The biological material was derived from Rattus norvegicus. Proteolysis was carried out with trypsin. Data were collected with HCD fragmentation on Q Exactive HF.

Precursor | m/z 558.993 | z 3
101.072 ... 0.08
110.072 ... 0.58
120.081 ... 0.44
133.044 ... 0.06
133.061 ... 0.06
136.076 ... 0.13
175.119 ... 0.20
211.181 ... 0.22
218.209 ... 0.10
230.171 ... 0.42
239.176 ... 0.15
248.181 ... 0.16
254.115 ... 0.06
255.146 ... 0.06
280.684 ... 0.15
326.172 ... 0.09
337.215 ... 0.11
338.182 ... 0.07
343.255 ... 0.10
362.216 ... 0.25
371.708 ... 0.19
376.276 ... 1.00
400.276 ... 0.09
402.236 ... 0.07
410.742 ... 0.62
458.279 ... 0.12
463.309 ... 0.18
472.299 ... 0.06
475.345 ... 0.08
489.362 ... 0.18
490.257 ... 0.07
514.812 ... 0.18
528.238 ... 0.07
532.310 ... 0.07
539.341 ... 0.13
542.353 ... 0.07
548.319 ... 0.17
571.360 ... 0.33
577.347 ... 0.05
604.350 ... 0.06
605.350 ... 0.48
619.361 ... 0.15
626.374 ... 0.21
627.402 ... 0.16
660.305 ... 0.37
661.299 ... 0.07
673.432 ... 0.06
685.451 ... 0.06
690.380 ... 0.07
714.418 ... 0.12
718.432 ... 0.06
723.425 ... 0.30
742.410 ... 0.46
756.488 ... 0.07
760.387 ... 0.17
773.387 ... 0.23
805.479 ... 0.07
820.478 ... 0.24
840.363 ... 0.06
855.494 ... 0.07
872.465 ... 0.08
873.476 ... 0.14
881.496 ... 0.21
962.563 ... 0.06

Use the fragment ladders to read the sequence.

The precursor at m/z 558.993, charge 3+, has a neutral mass of 1673.957 Da.

Here is the y series, read from the C-terminus and starting from water plus a proton (19.018):
y1 376.276: +357.258 = K(+229.16)
y2 539.341: +163.065 = Y
y3 626.374: +87.033 = S
y4 723.425: +97.051 = P
y5 820.478: +97.053 = P
The whole peptide (MH+) lies 854.49 above the last y ion, matching a gap that this step does not resolve

b ions in order from the N-terminus, measured from a proton (1.007):
b2 458.279: +457.272 = a gap that fits D + L/I, or E + V, or M + P, after taking off the terminal +229.16 (order open)
b3 605.350: +147.071 = F
b4 742.410: +137.060 = H
b5 855.494: +113.084 = L/I

From these steps alone: (457.272 Da)FHLPPSYK[+229.1629]. Leu and Ile weigh the same, so both are written L.

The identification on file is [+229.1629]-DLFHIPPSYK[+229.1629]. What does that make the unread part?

[+229.1629]-DL weighs 457.274, for the gap of 457.272.
Calculated mass 1673.955 Da; observed 1673.957 Da.

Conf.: 98%
Peak labels:
  110.072 Imm-H
  120.081 Imm-F
  136.076 Imm-Y
  230.171 intact tag
  362.216 y4++
  371.708 b4++
  376.276 y1
  410.742 y5++
  458.279 b2
  539.341 y2
  605.350 b3
  626.374 y3
  714.418 a4
  723.425 y4
  742.410 b4
  820.478 y5
  855.494 b5